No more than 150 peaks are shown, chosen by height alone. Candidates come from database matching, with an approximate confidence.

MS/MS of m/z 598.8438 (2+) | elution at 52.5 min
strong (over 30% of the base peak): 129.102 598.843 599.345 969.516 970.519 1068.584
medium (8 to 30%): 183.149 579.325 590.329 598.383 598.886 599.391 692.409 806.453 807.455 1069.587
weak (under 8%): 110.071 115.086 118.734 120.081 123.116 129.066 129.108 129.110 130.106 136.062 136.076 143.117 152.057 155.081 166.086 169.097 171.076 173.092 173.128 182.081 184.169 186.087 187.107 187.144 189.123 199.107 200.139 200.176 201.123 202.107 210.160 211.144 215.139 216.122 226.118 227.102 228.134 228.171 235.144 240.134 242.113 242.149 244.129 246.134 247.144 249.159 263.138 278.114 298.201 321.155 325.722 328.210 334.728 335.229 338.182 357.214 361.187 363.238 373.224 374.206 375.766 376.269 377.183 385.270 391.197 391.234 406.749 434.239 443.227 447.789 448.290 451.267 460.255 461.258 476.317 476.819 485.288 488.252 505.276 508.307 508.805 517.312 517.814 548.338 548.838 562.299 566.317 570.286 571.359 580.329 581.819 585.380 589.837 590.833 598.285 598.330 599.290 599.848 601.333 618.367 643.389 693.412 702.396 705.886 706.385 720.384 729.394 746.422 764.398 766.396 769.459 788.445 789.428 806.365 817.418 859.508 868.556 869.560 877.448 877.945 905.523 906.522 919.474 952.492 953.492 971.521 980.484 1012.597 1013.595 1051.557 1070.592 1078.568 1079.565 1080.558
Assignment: KVYNIQIRY
Confidence: confident, 99%
Lower-ranked matches: nothing close
Mods: none
Formula: C56H89N15O14
Theoretical neutral mass: 1195.6713 Da
Backbone bonds with an ion: 8 of 8
From protein: Lymphocyte cytosolic protein 2 (LCP2, Q13094)
Protein positions: 468-476
Measured neutral mass: 1195.673 Da
Annotated peaks: 136.076 (imm. Y), 182.081 (y1), 200.139 (internal NI-CO), 200.176 (a2), 210.160 (b2-H2O), 211.144 (b2-NH3), 228.134 (internal NI), 228.171 (b2), 235.144 (internal VY-CO), 242.149 (internal IQ), 263.138 (internal VY), 278.114 (internal YN), 321.155 (y2-NH3), 338.182 (y2), 363.238 (a3), 373.224 (b3-H2O), 374.206 (b3-NH3), 377.183 (internal VYN), 391.197 (internal YNI), 391.234 (b3), 434.239 (y3-NH3), 451.267 (y3), 488.252 (b4-NH3), 505.276 (b4), 508.307 (b8 2+), 508.805 (b8 2+ isotope), 562.299 (y4-NH3), 579.325 (y4), 580.329 (y4 isotope), 589.837 (prec-H2O 2+), 590.329 (prec-NH3 2+), 590.833 (prec-NH3 2+ isotope), 598.843 (prec 2+), 599.345 (prec 2+ isotope), 599.848 (prec 2+ 2nd isotope), 601.333 (b5-NH3), 618.367 (b5), 692.409 (y5), 693.412 (y5 isotope), 729.394 (b6-NH3), 746.422 (b6), 789.428 (y6-NH3), 806.453 (y6), 807.455 (y6 isotope), 859.508 (b7), 952.492 (y7-NH3), 953.492 (y7-NH3 isotope), 969.516 (y7), 970.519 (y7 isotope), 971.521 (y7 2nd isotope), 1051.557 (y8-NH3), 1068.584 (y8), 1069.587 (y8 isotope), 1070.592 (y8 2nd isotope)

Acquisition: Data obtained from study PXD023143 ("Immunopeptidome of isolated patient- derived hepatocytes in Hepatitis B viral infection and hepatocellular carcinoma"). The origin of the sample is Homo sapiens. The sample: extract: HLA-I bound peptides (immunoprecipitation). Protease: none. Instrument: Orbitrap Fusion Lumos (fragmentation by HCD).